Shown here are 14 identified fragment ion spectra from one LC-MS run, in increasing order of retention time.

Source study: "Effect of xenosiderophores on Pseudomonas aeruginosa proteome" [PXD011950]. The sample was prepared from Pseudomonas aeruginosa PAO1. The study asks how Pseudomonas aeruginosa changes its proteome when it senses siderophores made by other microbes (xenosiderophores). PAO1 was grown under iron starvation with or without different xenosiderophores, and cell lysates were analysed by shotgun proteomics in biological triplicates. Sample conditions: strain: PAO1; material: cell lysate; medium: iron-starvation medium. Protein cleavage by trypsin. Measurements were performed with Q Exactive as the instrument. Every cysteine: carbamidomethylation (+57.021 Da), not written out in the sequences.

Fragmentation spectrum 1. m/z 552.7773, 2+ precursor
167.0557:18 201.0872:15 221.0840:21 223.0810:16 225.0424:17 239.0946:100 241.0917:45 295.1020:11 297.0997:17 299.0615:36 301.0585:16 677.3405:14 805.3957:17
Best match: AEVQKNMER (prob. 90%)
Explained peaks:
b2 201.09
y5 677.34
y6 805.40

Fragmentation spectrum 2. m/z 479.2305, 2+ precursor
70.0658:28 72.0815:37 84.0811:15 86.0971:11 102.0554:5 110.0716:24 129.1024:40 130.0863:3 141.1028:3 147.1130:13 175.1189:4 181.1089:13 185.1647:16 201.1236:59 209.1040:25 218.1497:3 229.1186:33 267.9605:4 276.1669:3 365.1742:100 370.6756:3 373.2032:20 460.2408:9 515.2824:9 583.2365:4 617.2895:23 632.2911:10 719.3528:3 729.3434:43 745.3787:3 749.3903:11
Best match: VEPGDSPEK (prob. 99%)
Explained peaks:
imm. P 70.07
imm. V 72.08
imm. K-NH3 84.08
imm. E 102.06
y1-H2O 129.10
y1-NH3 130.09
y1 147.11
a2 201.12
b2 229.12
y7^2 365.17
y4 460.24
int PGDSPE 583.24
y6 632.29
y7 729.34

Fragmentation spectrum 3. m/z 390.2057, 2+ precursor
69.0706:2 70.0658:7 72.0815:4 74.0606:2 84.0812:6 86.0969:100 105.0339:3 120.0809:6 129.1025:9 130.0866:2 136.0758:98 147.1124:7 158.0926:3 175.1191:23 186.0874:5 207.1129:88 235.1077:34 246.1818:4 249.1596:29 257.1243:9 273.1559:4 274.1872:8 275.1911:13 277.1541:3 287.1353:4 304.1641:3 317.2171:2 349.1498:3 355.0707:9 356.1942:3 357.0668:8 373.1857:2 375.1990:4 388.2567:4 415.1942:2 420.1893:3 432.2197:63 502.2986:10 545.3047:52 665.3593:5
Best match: AYIGAER (prob. 99%)
Explained peaks:
imm. L/I 86.10
imm. Y 136.08
y1-NH3 158.09
y1 175.12
a2 207.11
b2 235.11
int YI-CO 249.16
y5^2 273.16
int YI 277.15
y2-NH3 287.14
y2 304.16
y3 375.20
y4-NH3 415.19
y4 432.22
y5 545.30

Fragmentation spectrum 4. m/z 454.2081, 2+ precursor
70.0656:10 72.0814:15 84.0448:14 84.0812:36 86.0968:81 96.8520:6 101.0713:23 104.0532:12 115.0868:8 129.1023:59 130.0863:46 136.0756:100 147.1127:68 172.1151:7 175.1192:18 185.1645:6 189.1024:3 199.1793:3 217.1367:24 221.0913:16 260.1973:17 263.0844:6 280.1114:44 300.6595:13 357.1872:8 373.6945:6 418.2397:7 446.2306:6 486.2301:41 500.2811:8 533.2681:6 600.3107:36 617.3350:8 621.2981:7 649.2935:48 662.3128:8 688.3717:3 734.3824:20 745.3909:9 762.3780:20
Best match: CFPEQAR (prob. 85%)
Explained peaks:
imm. P 70.07
imm. E-H2O 84.04
imm. Q 101.07
y1 175.12
a2 280.11
y5^2 300.66
y3-NH3 357.19
y4-NH3 486.23
y5 600.31

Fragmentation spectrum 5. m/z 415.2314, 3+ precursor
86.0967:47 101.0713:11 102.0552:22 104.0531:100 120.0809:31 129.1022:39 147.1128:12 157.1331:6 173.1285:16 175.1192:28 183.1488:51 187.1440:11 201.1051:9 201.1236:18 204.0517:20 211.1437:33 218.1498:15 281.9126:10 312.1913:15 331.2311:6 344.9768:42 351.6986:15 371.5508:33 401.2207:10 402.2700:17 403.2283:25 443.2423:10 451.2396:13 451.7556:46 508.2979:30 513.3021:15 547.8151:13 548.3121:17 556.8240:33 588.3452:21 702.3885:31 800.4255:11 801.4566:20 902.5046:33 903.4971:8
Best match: MPLTVNGKLDR (prob. 99%)
Explained peaks:
imm. L/I 86.10
imm. M 104.05
int TV-CO 173.13
y1 175.12
int PL-CO 183.15
a2 201.11
int TV 201.12
int PL 211.14
int PLT 312.19
y6^2 351.70
y10^3 371.55
y3 403.23
y8-NH3^2 443.24
y8^2 451.76
y9^2 508.30
y10-H2O^2 547.82
y10-NH3^2 548.31
y10^2 556.82
y5 588.35
y6 702.39
y7 801.46
y8 902.50

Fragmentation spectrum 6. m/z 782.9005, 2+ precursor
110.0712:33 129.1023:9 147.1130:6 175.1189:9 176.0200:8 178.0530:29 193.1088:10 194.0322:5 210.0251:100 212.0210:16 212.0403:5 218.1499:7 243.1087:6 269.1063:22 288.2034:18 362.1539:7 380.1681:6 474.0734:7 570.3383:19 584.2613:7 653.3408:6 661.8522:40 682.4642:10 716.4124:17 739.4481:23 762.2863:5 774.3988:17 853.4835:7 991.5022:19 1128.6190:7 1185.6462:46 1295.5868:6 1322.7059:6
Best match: NQHGFQNPTGPIVR (prob. 99%)
Explained peaks:
imm. H 110.07
y1 175.12
b2 243.11
b3-H2O 362.15
b3 380.17
b5 584.26
y12-NH3^2 653.34
y12^2 661.85
y7 739.45
p-NH3^2 774.40
y8 853.48
y10 1128.62
y11 1185.65
y12 1322.71

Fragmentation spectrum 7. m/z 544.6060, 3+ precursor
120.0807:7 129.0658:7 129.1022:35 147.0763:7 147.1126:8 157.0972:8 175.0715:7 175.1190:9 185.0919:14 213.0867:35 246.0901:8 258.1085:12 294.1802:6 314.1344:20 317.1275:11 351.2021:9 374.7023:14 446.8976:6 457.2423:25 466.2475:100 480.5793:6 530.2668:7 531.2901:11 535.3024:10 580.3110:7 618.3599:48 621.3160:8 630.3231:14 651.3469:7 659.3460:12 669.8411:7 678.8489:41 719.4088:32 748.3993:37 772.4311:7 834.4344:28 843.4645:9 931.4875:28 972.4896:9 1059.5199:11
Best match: SSTPSLSHSPAELYR (prob. 99%)
Explained peaks:
a2 147.08
b2 175.07
y1 175.12
b3-H2O 258.11
y6^2 374.70
y9^2 530.27
y4 580.31
y11-H2O^2 621.32
y11^2 630.32
y5 651.35
y12-H2O^2 669.84
y12^2 678.85
y6 748.40
y8 972.49
y9 1059.52
Probable co-eluting peptide: GVPDTPGVAFK (2+), giving y1 147.11, b2 157.10, y2 294.18, y6 618.36, y7 719.41, y8 834.43, y9 931.49

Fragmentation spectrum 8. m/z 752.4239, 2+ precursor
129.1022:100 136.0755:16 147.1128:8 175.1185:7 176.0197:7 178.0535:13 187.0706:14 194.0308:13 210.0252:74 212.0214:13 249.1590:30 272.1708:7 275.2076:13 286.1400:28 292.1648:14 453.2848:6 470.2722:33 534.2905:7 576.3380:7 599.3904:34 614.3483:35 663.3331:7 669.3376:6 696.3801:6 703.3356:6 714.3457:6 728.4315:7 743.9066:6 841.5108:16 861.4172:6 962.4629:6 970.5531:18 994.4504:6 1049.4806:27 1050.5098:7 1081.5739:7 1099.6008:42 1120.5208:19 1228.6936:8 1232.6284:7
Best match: LYKEEIEPNLKK (prob. 99%)
Explained peaks:
y1-H2O 129.10
imm. Y 136.08
y1 147.11
a2 249.16
y2 275.21
int PNLK 453.28
b4 534.29
y5 599.39
y10^2 614.35
b5 663.33
y6 728.43
p-NH3^2 743.91
y7 841.51
y8 970.55
y9-H2O 1081.57
y9 1099.60
Probable co-eluting peptide: GEVVASTFDEPPTR (2+), giving y1 175.12, b2 187.07, b3 286.14, y4 470.27, y6 714.35, y8 962.46, y10 1120.52

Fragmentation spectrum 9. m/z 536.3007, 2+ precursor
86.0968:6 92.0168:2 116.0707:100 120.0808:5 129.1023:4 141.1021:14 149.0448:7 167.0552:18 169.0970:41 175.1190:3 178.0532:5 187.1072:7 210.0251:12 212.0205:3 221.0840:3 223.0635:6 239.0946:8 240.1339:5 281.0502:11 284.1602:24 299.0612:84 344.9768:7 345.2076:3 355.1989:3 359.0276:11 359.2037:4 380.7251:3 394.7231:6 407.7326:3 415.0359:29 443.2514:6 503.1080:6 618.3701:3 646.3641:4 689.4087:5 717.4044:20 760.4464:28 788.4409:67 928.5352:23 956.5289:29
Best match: FRVGSVAAPAP (prob. 99%)
Explained peaks:
y1 116.07
imm. F 120.08
y2-H2O 169.10
y2 187.11
int AAP 240.13
y3 284.16
y4 355.20
b7^2 359.20
b8^2 394.72
b9^2 443.25
a6 618.37
b6 646.36
a7 689.41
b7 717.40
a8 760.45
b8 788.44
a10 928.54
b10 956.53

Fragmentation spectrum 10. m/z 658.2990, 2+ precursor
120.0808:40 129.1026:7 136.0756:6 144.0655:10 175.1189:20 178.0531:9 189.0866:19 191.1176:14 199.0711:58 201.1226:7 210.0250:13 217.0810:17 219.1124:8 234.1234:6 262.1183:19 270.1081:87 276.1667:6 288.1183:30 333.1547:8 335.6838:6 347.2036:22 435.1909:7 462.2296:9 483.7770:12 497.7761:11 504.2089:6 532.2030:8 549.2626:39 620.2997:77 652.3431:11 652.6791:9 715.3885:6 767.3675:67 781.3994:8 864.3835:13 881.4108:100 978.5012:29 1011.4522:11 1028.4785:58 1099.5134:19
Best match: DTAFNFASDATR (prob. 99%)
Explained peaks:
imm. F 120.08
y1 175.12
a2 189.09
int AF-CO 191.12
b2-H2O 199.07
b2 217.08
int AF 219.11
int FN-CO 234.12
int FN 262.12
b3-H2O 270.11
y2 276.17
b3 288.12
int AFN 333.15
y3 347.20
b4 435.19
y4 462.23
b5-NH3 532.20
y5 549.26
y6 620.30
y7 767.37
y8-NH3 864.38
y8 881.41
y9-NH3 1011.45
y9 1028.48
y10 1099.51

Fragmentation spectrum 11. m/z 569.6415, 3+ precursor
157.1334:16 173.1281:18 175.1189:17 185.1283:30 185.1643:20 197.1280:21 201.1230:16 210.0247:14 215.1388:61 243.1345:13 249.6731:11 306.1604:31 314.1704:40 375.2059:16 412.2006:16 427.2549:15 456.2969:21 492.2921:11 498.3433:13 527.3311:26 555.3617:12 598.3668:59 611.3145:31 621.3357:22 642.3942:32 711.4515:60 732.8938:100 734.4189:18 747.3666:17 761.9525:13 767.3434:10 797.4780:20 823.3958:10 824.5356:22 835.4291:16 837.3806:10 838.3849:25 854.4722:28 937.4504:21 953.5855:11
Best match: ELPERIDPDSGPLIR (prob. 90%)
Explained peaks:
y1 175.12
a2 215.14
b2 243.13
y4^2 249.67
y4 498.34
y5 555.36
int PERID 611.31
y6 642.39
y13^2 732.89
b7-H2O 835.43
y8 854.47

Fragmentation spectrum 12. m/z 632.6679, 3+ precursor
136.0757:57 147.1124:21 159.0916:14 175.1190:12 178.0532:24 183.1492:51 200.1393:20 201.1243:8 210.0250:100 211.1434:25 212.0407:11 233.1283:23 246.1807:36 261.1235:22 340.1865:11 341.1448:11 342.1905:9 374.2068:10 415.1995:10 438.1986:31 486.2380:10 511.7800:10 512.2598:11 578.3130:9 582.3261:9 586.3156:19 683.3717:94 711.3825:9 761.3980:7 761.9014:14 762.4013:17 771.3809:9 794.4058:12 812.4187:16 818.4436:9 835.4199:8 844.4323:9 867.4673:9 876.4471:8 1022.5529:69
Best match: YPLWDAKPIEPPQDVK (prob. 99%)
Explained peaks:
imm. Y 136.08
y1 147.11
imm. W 159.09
int PL-CO 183.15
int AK 200.14
int PL 211.14
a2 233.13
y2 246.18
b2 261.12
int PIE 340.19
int PQD 341.14
y6^2 342.19
b3 374.21
int LWD 415.20
int PPQD 438.20
int LWDA 486.24
y9^2 511.78
y15^3 578.31
y5 586.32
y6 683.37
int PLWDAK 711.38
y13^2 761.90
y13^2 13C 762.40
y7-H2O 794.41
y7 812.42
y14^2 818.44
y9 1022.55

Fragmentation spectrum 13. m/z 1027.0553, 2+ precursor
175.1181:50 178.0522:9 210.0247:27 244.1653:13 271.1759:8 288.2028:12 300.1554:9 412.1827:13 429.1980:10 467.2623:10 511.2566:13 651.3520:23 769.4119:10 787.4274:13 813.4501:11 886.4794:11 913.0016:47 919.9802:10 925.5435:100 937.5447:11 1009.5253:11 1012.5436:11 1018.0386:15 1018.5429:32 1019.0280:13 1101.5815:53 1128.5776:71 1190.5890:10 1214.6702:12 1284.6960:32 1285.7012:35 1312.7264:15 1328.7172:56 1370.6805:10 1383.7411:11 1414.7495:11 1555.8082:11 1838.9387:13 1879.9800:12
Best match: VEAEIARPFDLEQGPLLR (prob. 90%)
Explained peaks:
y1 175.12
y2-NH3 271.18
y2 288.20
b3 300.16
int EQGP 412.18
b4 429.20
b7 769.41
y16^2 913.00
y8 925.54
p-H2O^2 1018.04
p-NH3^2 1018.54
b10 1128.58
y11 1284.70
y11 13C 1285.70
b12 1370.68

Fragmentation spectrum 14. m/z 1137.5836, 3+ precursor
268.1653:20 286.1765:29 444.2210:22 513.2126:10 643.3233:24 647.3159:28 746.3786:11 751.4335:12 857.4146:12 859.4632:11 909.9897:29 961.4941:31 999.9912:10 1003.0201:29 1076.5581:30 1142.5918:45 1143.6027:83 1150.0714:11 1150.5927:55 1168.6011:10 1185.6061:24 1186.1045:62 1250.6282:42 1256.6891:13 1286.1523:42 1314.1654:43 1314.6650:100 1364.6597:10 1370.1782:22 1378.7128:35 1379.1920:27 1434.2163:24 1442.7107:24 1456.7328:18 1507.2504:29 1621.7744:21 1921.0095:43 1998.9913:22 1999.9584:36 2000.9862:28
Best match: LATLEQQGAEAFFGEPALQLEDILRPEPDGR (prob. 90%)
Explained peaks:
b3-H2O 268.17
b3 286.18
y4 444.22
y16^2 909.99
y18^2 1003.02
y19^2 1076.56
y10-NH3 1150.59
y21^2 1185.61
y21^2 13C 1186.10
y24^2 1314.17
y24^2 13C 1314.67